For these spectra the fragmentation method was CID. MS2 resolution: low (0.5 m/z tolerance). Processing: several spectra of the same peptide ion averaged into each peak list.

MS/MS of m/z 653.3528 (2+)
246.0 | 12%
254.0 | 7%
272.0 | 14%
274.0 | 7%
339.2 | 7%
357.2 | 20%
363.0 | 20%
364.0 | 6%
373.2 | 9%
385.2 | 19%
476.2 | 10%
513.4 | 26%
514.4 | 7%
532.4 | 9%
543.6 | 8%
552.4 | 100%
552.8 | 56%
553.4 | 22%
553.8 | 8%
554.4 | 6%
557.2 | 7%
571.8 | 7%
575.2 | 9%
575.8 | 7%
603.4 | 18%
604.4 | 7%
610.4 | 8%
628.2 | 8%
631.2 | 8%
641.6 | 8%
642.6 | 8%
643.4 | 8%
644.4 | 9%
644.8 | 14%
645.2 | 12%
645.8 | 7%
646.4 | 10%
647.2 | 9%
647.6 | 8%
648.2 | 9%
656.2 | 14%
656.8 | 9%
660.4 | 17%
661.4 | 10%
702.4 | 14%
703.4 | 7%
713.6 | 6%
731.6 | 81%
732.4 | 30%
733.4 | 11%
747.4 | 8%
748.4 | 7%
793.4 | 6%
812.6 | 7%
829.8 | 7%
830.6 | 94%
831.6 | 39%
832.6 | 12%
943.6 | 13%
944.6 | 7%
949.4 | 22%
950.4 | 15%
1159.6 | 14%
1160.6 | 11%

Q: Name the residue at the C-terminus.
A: K, that is, lysine.

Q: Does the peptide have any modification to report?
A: Yes, record carbamidomethylation on C3.

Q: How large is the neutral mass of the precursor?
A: 1304.691 Da; that is (m/z − 1.00728) times 2.

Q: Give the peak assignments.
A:
357.2	y3+
513.4	y4+
660.4	y5+
731.6	y6+
830.6	y7+
943.6	y8+
552.4	y9++
363.0	b3+
476.2	b4+
575.2	b5+
793.4	b7+
949.4	b8+
1159.6	b10+
339.2	y3-H2O+
812.6	y7-H2O+
557.2	b5-H2O+
628.2	b6-H2O+
644.4	parent-H2O++
364.0	b3+ iso1
514.4	y4+ iso1
732.4	y6+ iso1
831.6	y7+ iso1
944.6	y8+ iso1
950.4	b8+ iso1
1160.6	b10+ iso1

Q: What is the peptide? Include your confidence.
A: SDC(cam)IVAFRPIK 0.99